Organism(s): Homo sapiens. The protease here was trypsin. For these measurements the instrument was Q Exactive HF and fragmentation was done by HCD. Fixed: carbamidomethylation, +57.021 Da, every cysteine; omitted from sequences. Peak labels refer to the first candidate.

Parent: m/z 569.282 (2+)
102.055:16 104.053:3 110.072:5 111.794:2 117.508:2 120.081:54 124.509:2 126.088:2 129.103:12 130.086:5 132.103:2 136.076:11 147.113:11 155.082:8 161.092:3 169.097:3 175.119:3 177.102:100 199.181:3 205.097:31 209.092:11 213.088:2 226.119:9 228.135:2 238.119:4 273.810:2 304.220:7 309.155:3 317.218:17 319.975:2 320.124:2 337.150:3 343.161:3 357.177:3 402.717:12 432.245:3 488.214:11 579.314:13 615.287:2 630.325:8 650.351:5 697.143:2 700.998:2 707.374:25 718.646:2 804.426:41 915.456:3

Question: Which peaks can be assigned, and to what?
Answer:
ion	m/z
imm(E)	102.055
imm(F)	120.081
y1-H2O	129.103
y1-NH3	130.086
y1	147.113
internal PG	155.082
a2	177.102
b2	205.097
internal PGA	226.119
y3	317.218
internal FDG	320.124
y8^2	402.717
y4	432.245
b5	488.214
y5	579.314
y6	650.351
y7	707.374
y8	804.426
y9-H2O	915.456

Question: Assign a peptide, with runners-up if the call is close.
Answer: GFEPGAFDGLK (0.99)

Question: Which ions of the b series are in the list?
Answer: b2 and b5.

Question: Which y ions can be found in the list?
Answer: y1, y3, y4, y5, y6, y7 and y8.

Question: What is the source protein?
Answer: Biglycan (BGN, P21810), residues 199 to 209.